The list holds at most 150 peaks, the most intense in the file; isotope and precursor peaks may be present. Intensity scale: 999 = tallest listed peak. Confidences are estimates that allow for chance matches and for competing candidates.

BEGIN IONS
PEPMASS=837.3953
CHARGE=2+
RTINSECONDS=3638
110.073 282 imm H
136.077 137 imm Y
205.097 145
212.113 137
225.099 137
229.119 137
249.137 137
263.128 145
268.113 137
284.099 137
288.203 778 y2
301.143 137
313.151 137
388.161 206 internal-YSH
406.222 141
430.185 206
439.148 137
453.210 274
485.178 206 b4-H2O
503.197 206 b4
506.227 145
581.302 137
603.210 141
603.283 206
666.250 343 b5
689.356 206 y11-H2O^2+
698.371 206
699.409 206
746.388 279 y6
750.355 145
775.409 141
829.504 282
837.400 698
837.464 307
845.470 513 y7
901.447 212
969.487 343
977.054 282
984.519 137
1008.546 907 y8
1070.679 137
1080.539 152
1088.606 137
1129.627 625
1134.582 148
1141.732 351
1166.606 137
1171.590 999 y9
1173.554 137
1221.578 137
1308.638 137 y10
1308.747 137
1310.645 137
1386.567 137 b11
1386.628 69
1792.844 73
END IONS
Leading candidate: DYSHYYVTIEDLR
Est. probability: 0.90
Formula: C76H108N18O25 | Monoisotopic mass: 1672.7733 Da | Explained intensity: 40% | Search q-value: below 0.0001 | Residues the ladder does not order: D1-S3, T8-D11, L12-R13

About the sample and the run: In terms of species, the sample is from Cyprinus carpio. Proteins were digested with trypsin. Measured on TripleTOF 5600.